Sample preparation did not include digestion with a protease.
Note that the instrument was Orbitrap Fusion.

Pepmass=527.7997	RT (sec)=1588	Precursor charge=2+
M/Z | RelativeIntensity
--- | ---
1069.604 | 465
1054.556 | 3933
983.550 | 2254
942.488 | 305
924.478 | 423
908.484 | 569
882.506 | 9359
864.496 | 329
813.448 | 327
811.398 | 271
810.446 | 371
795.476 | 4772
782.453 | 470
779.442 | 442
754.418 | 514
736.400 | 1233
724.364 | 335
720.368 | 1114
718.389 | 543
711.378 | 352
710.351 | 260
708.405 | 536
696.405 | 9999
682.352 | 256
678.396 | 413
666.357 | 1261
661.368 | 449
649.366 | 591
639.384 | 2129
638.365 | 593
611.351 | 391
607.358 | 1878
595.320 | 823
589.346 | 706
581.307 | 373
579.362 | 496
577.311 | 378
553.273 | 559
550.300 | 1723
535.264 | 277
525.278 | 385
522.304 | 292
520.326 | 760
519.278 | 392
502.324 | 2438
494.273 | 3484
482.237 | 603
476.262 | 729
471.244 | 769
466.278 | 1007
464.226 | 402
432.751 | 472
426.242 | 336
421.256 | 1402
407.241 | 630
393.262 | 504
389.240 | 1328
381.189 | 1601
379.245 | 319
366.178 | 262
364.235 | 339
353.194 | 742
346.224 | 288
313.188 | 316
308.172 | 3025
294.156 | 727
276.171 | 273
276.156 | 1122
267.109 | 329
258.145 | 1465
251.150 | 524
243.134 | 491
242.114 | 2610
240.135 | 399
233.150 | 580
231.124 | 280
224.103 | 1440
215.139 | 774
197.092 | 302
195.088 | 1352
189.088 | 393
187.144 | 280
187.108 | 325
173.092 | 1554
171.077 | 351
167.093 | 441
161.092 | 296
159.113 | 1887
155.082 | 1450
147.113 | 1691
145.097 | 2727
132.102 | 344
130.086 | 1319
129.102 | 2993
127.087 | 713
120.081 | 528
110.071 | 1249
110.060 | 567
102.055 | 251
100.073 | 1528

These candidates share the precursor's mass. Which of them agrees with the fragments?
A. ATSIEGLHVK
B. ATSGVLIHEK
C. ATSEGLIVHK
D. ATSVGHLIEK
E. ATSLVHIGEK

Result: D, ATSVGHLIEK.

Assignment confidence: 0.99
Matched peaks: y6 696.405, y8 882.506, y7 795.476, internal-GHL 308.172, y1-H2O 129.102, a2 145.097, b3-H2O 242.114, y4 502.324, y9 983.550, y5 639.384, internal-SV-CO 159.113, y1 147.113, internal-SVGH 381.189, b2 173.092, y2-H2O 258.145, b2-H2O 155.082, internal-GHLI 421.256, internal-GH 195.088, y3 389.240, y1-NH3 130.086, b7 666.357, Imm-H 110.071, y2 276.156, internal-IE-CO 215.139, internal-VGH 294.156, internal-VGHL 407.241, a7 638.365, b9 908.484, b6 553.273, internal-HL 251.150, internal-IE 243.134, y8-H2O(2+) 432.751, b8 779.442, internal-GH-CO 167.093, y6-H2O 678.396, internal-TS 189.088, a6 525.278, internal-TS-H2O 171.077, internal-HLI 364.235, y8-H2O 864.496, internal-SV 187.108, internal-TS-CO 161.092, b6-H2O 535.264, Imm-E 102.055